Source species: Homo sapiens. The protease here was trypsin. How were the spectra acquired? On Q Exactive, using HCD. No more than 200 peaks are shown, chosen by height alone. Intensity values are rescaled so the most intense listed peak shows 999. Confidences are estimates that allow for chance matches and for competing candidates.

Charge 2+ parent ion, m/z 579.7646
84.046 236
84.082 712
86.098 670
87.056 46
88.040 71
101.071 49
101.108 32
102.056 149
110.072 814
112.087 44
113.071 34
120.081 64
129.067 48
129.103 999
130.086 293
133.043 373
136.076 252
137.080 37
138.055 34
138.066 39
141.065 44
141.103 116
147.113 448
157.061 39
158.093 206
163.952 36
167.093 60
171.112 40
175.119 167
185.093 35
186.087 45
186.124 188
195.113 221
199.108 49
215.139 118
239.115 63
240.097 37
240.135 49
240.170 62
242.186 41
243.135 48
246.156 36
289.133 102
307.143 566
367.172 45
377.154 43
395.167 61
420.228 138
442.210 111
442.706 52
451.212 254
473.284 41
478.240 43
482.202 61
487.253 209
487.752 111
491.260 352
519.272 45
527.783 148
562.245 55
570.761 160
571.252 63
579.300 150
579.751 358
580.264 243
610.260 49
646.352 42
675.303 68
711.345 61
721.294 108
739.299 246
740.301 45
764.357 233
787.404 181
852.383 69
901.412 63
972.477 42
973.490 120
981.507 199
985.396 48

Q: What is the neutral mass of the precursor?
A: 1157.515 Da [(m/z − 1.00728) × 2].

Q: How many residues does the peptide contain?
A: 9 residues long.

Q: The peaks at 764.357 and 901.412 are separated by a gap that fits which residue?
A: The interval measures 137.055 and matches histidine (H), residue mass 137.059.

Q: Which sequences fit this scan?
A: (+27.99)-QTHSQELC(+57.02)K
Reliability: fairly high, 85%

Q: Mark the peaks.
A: y1-18 (129.103) | Imm-H (110.072) | Imm-K-17 (84.082) | Imm-L/I (86.098) | y2 (307.143) | y1 (147.113) | Imm-C(cam) (133.043) | y1-17 (130.086) | y7(2+) (451.212) | b6 (739.299) | Imm-E-18 (84.046) | y6 (764.357) | precursor-18(2+) (570.761) | Imm-E (102.056) | y3 (420.228) | int EL-28 (215.139) | y7-18(2+) (442.210) | b6-18 (721.294) | y2-18 (289.133) | b7 (852.383) | precursor-17(2+) (571.252) | int TH (239.115) | y7 (901.412) | b3 (395.167) | b4 (482.202) | Imm-Q (101.071) | b5 (610.260) | int EL (243.135) | a1 (129.067) | b6 13C (740.301) | a3 (367.172) | b3-18 (377.154) | b1 (157.061) | b2-18 (240.097) | Imm-K (101.108)